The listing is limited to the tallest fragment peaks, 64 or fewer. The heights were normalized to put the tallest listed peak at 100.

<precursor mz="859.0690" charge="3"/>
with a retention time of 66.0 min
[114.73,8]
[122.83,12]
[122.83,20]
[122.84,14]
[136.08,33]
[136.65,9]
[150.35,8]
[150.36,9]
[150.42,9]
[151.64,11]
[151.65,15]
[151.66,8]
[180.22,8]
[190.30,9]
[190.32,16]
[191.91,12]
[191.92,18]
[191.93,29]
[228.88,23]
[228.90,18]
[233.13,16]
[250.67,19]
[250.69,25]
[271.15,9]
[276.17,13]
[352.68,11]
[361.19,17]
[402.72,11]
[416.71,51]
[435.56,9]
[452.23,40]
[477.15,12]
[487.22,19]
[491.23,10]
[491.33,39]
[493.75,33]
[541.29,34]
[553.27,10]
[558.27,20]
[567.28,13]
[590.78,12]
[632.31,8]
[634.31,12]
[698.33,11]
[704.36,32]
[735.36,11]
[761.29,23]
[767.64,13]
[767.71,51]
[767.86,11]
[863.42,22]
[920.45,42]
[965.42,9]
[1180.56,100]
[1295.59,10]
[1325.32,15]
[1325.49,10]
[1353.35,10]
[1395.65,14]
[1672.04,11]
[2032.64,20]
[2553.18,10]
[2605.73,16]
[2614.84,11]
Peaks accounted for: y2+ at 276.17; y6+ at 634.31; y7+ at 735.36; y8+ at 863.42; y9+ at 920.45; y11+ at 1180.56; y11++ at 590.78; y12+ at 1295.59; b3+ at 541.29; b3++ at 271.15; b4+ at 704.36; b4++ at 352.68; b5++ at 416.71; b6++ at 452.23; b8++ at 567.28; b10+ at 1395.65; b10++ at 698.33; b7-H2O++ at 493.75; b8-H2O++ at 558.27; Y immonium at 136.08
Match: [TMT6plex]-SSHYQATEFDPYGQTGTAETR (prob. 0.99)
Mods: a TMT 6/10/11-plex tag on the N-terminus; Formula: C108[13C]4H164N29[15N]O40; Precursor error: +1.0 ppm; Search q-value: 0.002; Neutral mass: 2574.185 Da; Termini: one end was not made by the enzyme; Residues the ladder does not order: S1-H3, T7-E8, P11-Y12, G16-E19, T20-R21

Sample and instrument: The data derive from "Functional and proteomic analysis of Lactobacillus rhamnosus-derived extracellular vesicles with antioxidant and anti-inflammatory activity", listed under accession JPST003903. Sample species: Lacticaseibacillus rhamnosus. Sample conditions: strain: BS-Pro-8 (KCTC 15876BP); material: bacterial vesicles (extracellular vesicles and cell-derived vesicles, pooled); method: TMT 6-plex, nano-LC C18, Orbitrap Exploris 480; tmt channels: extracellular vesicles and cell-derived vesicles. The enzyme used for digestion was trypsin. Ions fragmented via HCD.